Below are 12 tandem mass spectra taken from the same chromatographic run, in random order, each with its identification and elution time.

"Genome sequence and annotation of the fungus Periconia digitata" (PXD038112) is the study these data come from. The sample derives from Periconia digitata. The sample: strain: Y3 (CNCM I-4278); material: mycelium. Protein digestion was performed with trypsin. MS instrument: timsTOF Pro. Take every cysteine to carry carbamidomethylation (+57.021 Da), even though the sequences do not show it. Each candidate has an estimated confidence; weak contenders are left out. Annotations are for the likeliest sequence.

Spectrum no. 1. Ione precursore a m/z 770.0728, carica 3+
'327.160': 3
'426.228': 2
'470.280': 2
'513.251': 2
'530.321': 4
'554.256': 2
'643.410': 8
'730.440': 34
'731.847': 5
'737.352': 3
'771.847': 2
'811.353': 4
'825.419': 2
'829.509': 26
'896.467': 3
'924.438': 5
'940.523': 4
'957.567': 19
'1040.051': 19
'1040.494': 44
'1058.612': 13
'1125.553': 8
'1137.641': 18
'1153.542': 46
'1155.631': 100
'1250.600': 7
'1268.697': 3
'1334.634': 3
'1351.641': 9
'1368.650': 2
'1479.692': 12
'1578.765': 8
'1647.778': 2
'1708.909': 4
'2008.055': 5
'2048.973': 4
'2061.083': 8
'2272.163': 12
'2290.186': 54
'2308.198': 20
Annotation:
y5 530.321
y6 +L 643.410
y7 +S 730.440
y8 +V 829.509
y9 +Q 957.567
y10 +T 1058.612
y16 1708.909
y19 +EAV 2008.055
y20²⁺ +A 1040.051
b7 737.352
b11 1153.542
b12 +P 1250.600
b13 +T 1351.641
b14 +Q 1479.692
b15 +V 1578.765
y9-H2O²⁺ 470.280
y20-H2O 2061.083
b16-H2O 1647.778
a11 1125.553
precursor 2308.198
Interpretation: TQAEAVHTSDIPTQVSLQAAIK
P(correct): 99%
Eluted at 28.3 min

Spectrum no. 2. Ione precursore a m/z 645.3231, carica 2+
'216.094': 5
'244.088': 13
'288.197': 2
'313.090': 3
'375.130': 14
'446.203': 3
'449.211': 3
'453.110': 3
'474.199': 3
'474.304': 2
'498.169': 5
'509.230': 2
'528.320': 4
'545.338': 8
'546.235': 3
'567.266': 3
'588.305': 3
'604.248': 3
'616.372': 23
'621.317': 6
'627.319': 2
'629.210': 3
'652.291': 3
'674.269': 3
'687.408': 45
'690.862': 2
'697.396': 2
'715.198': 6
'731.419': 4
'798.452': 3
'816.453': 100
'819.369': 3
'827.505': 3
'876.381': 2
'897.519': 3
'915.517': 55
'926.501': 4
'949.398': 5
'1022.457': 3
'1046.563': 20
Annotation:
y2 +IR 288.197
y4 +SV 474.304
y5 +A 545.338
y6 +A 616.372
y7 +A 687.408
y8 +E 816.453
y9 +V 915.517
y10 +M 1046.563
y11²⁺ +E 588.305
b2 +NE 244.088
b3 +M 375.130
b4 +V 474.199
b6 +EA 674.269
y8-H2O 798.452
y9-H2O 897.519
a2 216.094
a4 446.203
Interpretation: NEMVEAAASVIR
P(correct): 99%
Eluted at 29.0 min

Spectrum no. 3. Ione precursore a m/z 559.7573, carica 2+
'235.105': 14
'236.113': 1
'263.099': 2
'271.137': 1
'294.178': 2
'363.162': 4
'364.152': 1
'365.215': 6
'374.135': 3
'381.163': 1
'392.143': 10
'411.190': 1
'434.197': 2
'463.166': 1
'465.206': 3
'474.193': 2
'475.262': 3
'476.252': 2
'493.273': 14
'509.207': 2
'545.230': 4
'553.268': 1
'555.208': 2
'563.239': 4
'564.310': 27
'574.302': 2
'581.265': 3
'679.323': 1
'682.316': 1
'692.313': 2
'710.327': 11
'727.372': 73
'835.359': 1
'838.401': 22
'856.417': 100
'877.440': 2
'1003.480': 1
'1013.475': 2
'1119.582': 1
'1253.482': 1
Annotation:
y2 +FK 294.178
y3 +A 365.215
y4 +Q 493.273
y5 +A 564.310
y6 +Y 727.372
y7 +E 856.417
y8 +F 1003.480
b2 +DF 263.099
b3 +E 392.143
b4 +Y 555.208
y4-H2O 475.262
y4-NH3 476.252
y7-H2O 838.401
b3-H2O 374.135
a2 235.105
a3 364.152
AQA internal 271.137
YAQ internal 363.162
YAQA internal 434.197
Interpretation: DFEYAQAFK
P(correct): 99%
Eluted at 28.7 min

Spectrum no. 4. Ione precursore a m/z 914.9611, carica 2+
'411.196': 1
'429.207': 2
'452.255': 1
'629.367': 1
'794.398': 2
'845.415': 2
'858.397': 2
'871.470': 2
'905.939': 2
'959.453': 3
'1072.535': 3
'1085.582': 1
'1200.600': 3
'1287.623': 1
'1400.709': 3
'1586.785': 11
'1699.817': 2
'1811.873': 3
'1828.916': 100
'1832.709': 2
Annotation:
y4 452.255
y7 +TEY 845.415
y8 +N 959.453
y9 +L 1072.535
y10 +Q 1200.600
y11 +S 1287.623
y12 +L 1400.709
y13 +W 1586.785
b3 +IEW 429.207
b3-H2O 411.196
precursor-H2O²⁺ 905.939
precursor 1828.916
Interpretation: IEWLSQLNTEYHPAK
P(correct): 99%
Eluted at 30.2 min

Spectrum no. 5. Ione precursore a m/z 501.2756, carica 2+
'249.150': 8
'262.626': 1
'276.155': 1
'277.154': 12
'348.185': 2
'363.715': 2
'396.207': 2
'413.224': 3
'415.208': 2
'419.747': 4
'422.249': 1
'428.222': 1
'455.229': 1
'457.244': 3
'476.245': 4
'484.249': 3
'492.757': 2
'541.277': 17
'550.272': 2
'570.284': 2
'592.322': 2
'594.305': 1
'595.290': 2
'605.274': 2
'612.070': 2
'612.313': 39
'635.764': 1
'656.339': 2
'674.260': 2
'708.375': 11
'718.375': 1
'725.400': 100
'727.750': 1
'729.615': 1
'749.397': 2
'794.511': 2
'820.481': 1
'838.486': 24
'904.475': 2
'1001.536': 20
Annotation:
y3 +HTR 413.224
y4 +Q 541.277
y5 +A 612.313
y6 +L 725.400
y7 +I 838.486
y7²⁺ 419.747
b2 +YI 277.154
y5-H2O 594.305
y5-NH3 595.290
y7-H2O 820.481
b6-H2O 708.375
Interpretation: YILAQHTR
P(correct): 99%
Eluted at 8.2 min

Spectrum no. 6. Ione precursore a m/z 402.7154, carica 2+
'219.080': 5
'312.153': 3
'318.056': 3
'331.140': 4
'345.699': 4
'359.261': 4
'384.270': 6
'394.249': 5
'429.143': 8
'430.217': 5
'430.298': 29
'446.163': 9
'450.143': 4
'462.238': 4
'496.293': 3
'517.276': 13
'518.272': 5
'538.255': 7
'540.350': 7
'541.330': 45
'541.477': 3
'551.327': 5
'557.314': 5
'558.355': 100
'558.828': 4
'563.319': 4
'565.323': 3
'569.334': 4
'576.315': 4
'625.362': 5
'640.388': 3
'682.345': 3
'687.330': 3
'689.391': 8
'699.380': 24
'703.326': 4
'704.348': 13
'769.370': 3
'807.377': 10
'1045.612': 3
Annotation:
y3 +LVK 359.261
y4 +A 430.298
y5 +Q 558.355
y6 +M 689.391
b4 446.163
y5-NH3 541.330
b4-NH3 429.143
a2 219.080
MQA internal 331.140
Interpretation: DMQALVK
P(correct): 95%
Eluted at 17.9 min

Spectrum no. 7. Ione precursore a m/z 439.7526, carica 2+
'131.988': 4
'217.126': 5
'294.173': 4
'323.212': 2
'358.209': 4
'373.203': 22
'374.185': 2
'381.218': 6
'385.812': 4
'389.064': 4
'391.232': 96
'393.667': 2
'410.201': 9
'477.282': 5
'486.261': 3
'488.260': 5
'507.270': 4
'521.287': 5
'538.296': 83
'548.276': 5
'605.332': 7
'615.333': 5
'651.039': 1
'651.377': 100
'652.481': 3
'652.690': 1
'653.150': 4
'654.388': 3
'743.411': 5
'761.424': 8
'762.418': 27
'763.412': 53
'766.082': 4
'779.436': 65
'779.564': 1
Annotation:
y3 +PFK 391.232
y4 +F 538.296
y5 +I 651.377
y6 +Q 779.436
y6-NH3 762.418
b3-H2O 323.212
Interpretation: VQIFPFK
P(correct): 95%
Eluted at 31.5 min

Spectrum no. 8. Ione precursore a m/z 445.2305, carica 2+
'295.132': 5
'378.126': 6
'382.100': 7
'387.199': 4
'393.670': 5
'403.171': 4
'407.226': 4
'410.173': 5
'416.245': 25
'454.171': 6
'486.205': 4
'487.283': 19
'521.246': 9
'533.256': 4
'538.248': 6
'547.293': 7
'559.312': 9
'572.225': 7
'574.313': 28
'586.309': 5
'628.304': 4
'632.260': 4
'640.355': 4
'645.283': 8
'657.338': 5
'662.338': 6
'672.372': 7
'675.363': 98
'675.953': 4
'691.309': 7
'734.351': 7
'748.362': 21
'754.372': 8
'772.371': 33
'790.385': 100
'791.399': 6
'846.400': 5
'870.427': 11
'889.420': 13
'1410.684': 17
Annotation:
y4 416.245
y5 +A 487.283
y6 +S 574.313
y7 +T 675.363
y8 +D 790.385
y8-H2O 772.371
Interpretation: VDTSAPATK
P(correct): 99%
Eluted at 2.3 min

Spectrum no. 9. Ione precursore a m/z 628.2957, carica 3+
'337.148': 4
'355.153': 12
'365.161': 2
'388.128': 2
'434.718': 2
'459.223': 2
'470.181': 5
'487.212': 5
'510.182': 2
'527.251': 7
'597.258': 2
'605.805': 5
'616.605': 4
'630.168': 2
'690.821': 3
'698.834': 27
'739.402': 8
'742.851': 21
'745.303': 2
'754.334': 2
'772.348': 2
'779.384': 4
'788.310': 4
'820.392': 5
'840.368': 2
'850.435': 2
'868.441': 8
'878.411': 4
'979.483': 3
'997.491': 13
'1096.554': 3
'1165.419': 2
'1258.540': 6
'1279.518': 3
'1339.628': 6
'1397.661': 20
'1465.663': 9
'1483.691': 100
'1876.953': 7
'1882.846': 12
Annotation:
y4 527.251
y6 +LV 739.402
y7 +E 868.441
y7²⁺ 434.718
y8 +E 997.491
y9 +V 1096.554
y10²⁺ +N 605.805
y11 +E 1339.628
y12²⁺ +G 698.834
y13 +S 1483.691
y15²⁺ +GV 820.392
b5 487.212
y7-H2O 850.435
y8-H2O 979.483
y13-H2O 1465.663
b5-NH3 470.181
Interpretation: ENGVSGENVEELVHNEK
P(correct): 99%
Eluted at 23.7 min

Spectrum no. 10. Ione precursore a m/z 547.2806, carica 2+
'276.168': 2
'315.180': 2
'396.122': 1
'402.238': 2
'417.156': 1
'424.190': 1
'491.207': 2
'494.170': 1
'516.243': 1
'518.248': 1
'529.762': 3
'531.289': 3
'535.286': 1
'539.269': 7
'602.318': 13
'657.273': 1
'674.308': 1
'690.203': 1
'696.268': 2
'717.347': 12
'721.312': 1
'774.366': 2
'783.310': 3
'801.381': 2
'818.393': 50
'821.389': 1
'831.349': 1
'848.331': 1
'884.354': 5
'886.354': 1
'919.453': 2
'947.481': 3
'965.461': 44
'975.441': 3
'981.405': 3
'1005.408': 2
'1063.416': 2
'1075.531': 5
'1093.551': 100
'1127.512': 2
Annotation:
y3 +VQR 402.238
y4 +E 531.289
y5 +A 602.318
y6 +D 717.347
y7 +T 818.393
y8 +F 965.461
b2 +KF 276.168
b8 919.453
y7-NH3 801.381
b6-H2O 674.308
b7-NH3 774.366
precursor 1093.551
TDAE internal 417.156
Interpretation: KFTDAEVQR
P(correct): 99%
Eluted at 9.1 min

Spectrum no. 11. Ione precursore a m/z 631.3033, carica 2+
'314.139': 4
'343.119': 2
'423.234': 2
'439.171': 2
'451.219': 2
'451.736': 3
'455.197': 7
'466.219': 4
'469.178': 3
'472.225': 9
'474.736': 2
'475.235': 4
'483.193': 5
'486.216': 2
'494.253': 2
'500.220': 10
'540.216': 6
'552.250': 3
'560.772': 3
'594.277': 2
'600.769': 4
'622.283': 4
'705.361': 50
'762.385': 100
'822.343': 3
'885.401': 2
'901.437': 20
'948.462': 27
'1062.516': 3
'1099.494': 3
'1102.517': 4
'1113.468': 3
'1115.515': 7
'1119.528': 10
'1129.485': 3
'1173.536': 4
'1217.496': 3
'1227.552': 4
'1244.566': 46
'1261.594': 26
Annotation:
y3 +TFR 423.234
y6 +PNA 705.361
y7 +G 762.385
y8 +W 948.462
y8²⁺ 474.736
y9 +N 1062.516
y10 +G 1119.528
b4 314.139
b5 +W 500.220
y8-NH3²⁺ 466.219
y10-NH3 1102.517
y11-NH3 1173.536
b5-NH3 483.193
b6-NH3 540.216
b9-NH3 822.343
a5 472.225
precursor 1261.594
Interpretation: AAGNWGPNATFR
P(correct): 99%
Eluted at 20.5 min

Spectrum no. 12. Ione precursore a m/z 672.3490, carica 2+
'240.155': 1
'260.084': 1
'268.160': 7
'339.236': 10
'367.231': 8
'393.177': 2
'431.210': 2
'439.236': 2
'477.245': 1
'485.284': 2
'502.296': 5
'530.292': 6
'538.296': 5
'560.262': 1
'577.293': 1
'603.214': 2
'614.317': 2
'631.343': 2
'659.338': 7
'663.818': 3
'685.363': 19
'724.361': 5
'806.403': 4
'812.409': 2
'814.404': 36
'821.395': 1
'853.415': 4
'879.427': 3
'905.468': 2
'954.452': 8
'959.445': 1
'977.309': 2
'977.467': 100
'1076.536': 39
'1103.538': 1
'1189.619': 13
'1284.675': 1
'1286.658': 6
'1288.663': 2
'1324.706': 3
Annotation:
y4 538.296
y5 +F 685.363
y6 +E 814.404
y7 +Y 977.467
y8 +V 1076.536
y9 +L 1189.619
y10 +P 1286.658
b4 367.231
b5 +Y 530.292
b6 +E 659.338
b7 +F 806.403
b8 +V 905.468
a4 339.236
a5 502.296
a6 631.343
Interpretation: GPLVYEFVTYR
P(correct): 99%
Probable second peptide in the scan: SGDMTEFLADMK (2+, m/z 672.79): b3 260.084, y3 393.177, y6 724.361, y8 954.452
Eluted at 33.7 min